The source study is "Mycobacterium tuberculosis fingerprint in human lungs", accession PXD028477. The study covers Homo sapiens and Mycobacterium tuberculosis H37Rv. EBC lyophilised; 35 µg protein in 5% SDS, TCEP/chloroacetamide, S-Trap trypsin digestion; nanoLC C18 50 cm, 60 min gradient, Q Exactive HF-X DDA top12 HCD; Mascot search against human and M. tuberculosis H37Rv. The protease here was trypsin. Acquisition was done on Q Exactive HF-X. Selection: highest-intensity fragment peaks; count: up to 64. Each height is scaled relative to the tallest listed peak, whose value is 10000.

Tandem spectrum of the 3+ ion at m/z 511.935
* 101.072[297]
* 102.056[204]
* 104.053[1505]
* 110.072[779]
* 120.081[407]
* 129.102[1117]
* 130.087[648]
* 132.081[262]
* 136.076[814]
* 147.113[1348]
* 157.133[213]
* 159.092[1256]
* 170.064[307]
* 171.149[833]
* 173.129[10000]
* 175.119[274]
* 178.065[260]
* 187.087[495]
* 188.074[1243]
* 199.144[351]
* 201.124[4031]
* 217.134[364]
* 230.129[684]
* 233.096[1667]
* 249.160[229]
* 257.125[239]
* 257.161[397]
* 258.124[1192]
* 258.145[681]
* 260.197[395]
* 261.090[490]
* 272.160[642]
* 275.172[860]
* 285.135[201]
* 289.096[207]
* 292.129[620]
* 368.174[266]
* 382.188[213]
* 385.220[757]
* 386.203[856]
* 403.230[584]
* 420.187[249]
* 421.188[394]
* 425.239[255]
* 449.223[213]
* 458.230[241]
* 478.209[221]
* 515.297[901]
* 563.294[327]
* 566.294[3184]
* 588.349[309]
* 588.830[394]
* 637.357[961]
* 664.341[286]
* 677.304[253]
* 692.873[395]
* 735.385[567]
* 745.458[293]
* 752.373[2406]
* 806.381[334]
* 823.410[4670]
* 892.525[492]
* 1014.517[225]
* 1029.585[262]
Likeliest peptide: MEPFHFK(+57.02)NSVIK (70%)
Measured neutral mass: 1532.783 Da
Fragment assignments: 102.056 (imm. E); 104.053 (imm. M); 110.072 (imm. H); 120.081 (imm. F); 129.102 (y1-H2O+); 130.087 (y1-NH3+); 147.113 (y1+); 233.096 (a2+); 260.197 (y2+); 261.090 (b2+); 272.160 (y5-NH3++); 382.188 (PFH internal); 425.239 (y10+++); 515.297 (y8++); 588.830 (y9++); 637.357 (y10++); 692.873 (y11-H2O++); 745.458 (y6+); 892.525 (y7+); 1029.585 (y8+)